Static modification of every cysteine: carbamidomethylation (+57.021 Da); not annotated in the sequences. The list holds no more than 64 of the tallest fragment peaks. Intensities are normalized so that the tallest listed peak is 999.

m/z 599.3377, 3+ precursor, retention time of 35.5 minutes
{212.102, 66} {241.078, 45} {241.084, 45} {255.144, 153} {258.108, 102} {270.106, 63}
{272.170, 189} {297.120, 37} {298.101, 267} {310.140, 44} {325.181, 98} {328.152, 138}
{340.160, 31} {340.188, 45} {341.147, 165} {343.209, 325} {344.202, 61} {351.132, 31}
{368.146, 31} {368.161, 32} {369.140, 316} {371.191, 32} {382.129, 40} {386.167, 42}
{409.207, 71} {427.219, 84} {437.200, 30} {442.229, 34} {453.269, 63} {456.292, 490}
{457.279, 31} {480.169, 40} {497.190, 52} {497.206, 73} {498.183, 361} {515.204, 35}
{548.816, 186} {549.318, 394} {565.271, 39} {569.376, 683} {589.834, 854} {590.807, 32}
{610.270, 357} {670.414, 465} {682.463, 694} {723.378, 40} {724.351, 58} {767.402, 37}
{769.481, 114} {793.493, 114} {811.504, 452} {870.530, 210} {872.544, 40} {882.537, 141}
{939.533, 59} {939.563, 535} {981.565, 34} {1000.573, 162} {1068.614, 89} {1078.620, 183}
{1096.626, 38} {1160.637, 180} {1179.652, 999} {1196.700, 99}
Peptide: QEGAELLLAPRVDTKR (90%)
Mods: none
Molecular formula: C77H134N24O25
Share of listed intensity explained: 22%
Cleavages seen: 4 of 15
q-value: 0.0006
Protein: Large ribosomal subunit protein uL6 (rplF, B8H4E9)
Taxon: Caulobacter vibrioides
Measured neutral mass: 1794.991 Da
Residues whose order the peaks leave open: Q1-E2, G3-A4, L6-R11, V12-R16
Assigned peaks:
{212.102, 66} [?] {241.078, 45} [?] {241.084, 45} [b2-NH3] {255.144, 153} [?] {258.108, 102} [b2] {270.106, 63} [?]
{272.170, 189} [?] {297.120, 37} [b3-H2O] {298.101, 267} [b3-NH3] {310.140, 44} [?] {325.181, 98} [?] {328.152, 138} [?]
{340.160, 31} [?] {340.188, 45} [?] {341.147, 165} [?] {343.209, 325} [?] {344.202, 61} [?] {351.132, 31} [?]
{368.146, 31} [?] {368.161, 32} [b4-H2O] {369.140, 316} [b4-NH3] {371.191, 32} [int GAEL] {382.129, 40} [?] {386.167, 42} [b4]
{409.207, 71} [?] {427.219, 84} [?] {437.200, 30} [?] {442.229, 34} [?] {453.269, 63} [?] {456.292, 490} [?]
{457.279, 31} [?] {480.169, 40} [?] {497.190, 52} [?] {497.206, 73} [b5-H2O] {498.183, 361} [b5-NH3] {515.204, 35} [b5]
{548.816, 186} [?] {549.318, 394} [?] {565.271, 39} [?] {569.376, 683} [?] {589.834, 854} [b11++] {590.807, 32} [?]
{610.270, 357} [?] {670.414, 465} [?] {682.463, 694} [?] {723.378, 40} [b7-H2O] {724.351, 58} [b7-NH3] {767.402, 37} [?]
{769.481, 114} [?] {793.493, 114} [?] {811.504, 452} [?] {870.530, 210} [?] {872.544, 40} [?] {882.537, 141} [?]
{939.533, 59} [?] {939.563, 535} [?] {981.565, 34} [?] {1000.573, 162} [?] {1068.614, 89} [?] {1078.620, 183} [?]
{1096.626, 38} [?] {1160.637, 180} [b11-H2O] {1179.652, 999} [?] {1196.700, 99} [?]
Further peaks fit a co-eluting peptide: VPETVPLEIAK, charge 2, m/z 598.35; its peaks: b4 427.219, y6 670.414, y7 769.481, y8 870.530, y10 1096.626

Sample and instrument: The material is from Caulobacter vibrioides NA1000. The sample: strain: NA1000; material: whole cells. Digested with trypsin. Instrument = timsTOF Pro.